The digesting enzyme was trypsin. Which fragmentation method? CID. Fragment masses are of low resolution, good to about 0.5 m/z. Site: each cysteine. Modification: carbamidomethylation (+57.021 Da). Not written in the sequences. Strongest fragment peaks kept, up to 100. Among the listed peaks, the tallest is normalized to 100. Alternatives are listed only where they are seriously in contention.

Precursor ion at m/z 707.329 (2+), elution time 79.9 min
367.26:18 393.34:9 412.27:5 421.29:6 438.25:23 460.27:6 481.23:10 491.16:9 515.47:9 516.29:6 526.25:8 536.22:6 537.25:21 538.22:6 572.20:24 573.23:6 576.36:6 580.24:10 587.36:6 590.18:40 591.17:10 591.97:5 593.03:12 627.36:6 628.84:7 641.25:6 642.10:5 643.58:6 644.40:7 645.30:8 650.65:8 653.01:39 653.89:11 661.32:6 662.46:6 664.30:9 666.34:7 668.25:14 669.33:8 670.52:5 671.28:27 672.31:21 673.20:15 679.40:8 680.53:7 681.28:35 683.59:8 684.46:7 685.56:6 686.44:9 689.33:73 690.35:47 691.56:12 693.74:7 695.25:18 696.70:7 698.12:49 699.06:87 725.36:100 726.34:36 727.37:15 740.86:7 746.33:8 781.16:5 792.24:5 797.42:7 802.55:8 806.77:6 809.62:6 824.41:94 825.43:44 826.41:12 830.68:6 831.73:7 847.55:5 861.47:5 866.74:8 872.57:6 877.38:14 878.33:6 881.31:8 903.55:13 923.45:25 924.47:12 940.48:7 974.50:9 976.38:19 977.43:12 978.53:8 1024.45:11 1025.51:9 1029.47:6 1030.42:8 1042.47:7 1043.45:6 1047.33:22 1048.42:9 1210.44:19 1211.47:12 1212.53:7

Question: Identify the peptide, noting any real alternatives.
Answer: GGDCTVVGMVAYGK (confidence 0.99)

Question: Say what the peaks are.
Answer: 367.26 -> y3, 438.25 -> y4, 537.25 -> y5, 668.25 -> y6, 725.36 -> y7, 824.41 -> y8, 923.45 -> y9, 1024.45 -> y10, 593.03 -> y11++, 491.16 -> b5, 590.18 -> b6, 689.33 -> b7, 746.33 -> b8, 877.38 -> b9, 976.38 -> b10, 1047.33 -> b11, 1210.44 -> b12, 572.20 -> b6-H2O, 671.28 -> b7-H2O, 1029.47 -> b11-H2O, 698.12 -> precursor-H2O++, 538.22 -> y5 isotope, 573.23 -> b6-H2O isotope, 591.17 -> b6 isotope, 669.33 -> y6 isotope, 726.34 -> y7 isotope, 825.43 -> y8 isotope, 878.33 -> b9 isotope, 924.47 -> y9 isotope, 977.43 -> b10 isotope, 1025.51 -> y10 isotope, 1048.42 -> b11 isotope, 1211.47 -> b12 isotope